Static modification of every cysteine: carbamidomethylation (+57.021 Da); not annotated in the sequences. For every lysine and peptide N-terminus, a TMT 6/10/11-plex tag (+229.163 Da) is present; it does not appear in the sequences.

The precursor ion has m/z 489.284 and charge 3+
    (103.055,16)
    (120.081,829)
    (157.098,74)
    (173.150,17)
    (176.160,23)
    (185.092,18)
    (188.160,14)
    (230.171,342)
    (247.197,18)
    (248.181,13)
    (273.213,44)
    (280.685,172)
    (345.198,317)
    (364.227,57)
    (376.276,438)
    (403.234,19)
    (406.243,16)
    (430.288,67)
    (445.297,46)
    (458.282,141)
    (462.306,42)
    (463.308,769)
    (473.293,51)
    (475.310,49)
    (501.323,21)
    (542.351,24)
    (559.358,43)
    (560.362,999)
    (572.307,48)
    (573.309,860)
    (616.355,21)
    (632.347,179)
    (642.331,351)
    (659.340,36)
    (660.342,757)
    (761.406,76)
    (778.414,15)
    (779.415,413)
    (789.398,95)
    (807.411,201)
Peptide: DIDSFVPSK, near certain, 99%
Elemental formula: C61[13C]8H110N12[15N]2O20; Share of listed intensity explained: 92%; Backbone bonds with an ion: 8 of 8; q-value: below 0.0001; Source protein: Dihydrolipoyllysine-residue acetyltransferase component of pyruvate dehydrogenase complex, mitochondrial (Dlat, Q8BMF4); Protein positions: 383-391; Order not fixed by the main ion series: none
Annotated peaks:
    (103.055,16) <unknown>
    (120.081,829) <F immonium>
    (157.098,74) <int PS-CO>
    (173.150,17) <unknown>
    (176.160,23) <unknown>
    (185.092,18) <int PS>
    (188.160,14) <unknown>
    (230.171,342) <intact tag>
    (247.197,18) <unknown>
    (248.181,13) <unknown>
    (273.213,44) <unknown>
    (280.685,172) <y3++>
    (345.198,317) <b1>
    (364.227,57) <unknown>
    (376.276,438) <y1>
    (403.234,19) <unknown>
    (406.243,16) <unknown>
    (430.288,67) <a2>
    (445.297,46) <y2-H2O>
    (458.282,141) <b2>
    (462.306,42) <unknown>
    (463.308,769) <y2>
    (473.293,51) <unknown>
    (475.310,49) <unknown>
    (501.323,21) <unknown>
    (542.351,24) <y3-H2O>
    (559.358,43) <unknown>
    (560.362,999) <y3>
    (572.307,48) <unknown>
    (573.309,860) <b3>
    (616.355,21) <unknown>
    (632.347,179) <a4>
    (642.331,351) <b4-H2O>
    (659.340,36) <unknown>
    (660.342,757) <b4>
    (761.406,76) <unknown>
    (778.414,15) <unknown>
    (779.415,413) <a5>
    (789.398,95) <b5-H2O>
    (807.411,201) <b5>

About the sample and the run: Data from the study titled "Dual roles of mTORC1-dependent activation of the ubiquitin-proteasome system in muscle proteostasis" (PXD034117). The sample was obtained from Mus musculus. Recorded for this sample: material: skeletal muscle. Protease used: trypsin. What were the spectra measured on? Q Exactive HF.